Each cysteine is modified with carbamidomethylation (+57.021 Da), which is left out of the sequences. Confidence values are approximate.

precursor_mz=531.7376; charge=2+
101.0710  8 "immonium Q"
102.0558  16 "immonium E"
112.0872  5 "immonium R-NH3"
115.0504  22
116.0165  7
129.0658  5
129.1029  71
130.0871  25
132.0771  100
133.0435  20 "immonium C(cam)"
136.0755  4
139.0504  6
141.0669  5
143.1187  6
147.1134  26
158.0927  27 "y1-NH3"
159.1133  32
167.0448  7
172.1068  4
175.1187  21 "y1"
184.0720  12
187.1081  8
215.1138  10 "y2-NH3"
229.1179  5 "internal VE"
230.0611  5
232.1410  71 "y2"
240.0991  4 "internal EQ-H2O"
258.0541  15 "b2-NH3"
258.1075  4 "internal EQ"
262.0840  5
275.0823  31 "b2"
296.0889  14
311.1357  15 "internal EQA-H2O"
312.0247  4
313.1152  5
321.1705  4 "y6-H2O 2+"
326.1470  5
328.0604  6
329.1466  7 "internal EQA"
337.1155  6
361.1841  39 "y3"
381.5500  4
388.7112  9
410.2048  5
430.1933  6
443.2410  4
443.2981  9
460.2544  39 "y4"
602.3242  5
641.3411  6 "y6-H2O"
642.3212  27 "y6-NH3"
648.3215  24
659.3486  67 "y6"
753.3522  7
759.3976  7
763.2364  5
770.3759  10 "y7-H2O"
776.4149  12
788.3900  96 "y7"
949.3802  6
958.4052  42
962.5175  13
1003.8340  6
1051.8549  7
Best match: NCEQAVEGR
How sure: 0.99
Competing matches: none close
Modifications: only the fixed ones
Theoretical neutral mass: 1061.4560 Da
Precursor mass error: +4.4 ppm
Matched intensity: 49%
Backbone bonds with an ion: 6 of 8
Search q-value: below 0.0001
Observed mass: 1061.461 Da
Residues the ladder does not order: N1-C2, Q4-A5

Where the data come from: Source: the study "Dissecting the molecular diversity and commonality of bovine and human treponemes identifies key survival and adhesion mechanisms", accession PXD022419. Peptides were generated by digestion with trypsin. Acquisition was done on Q Exactive.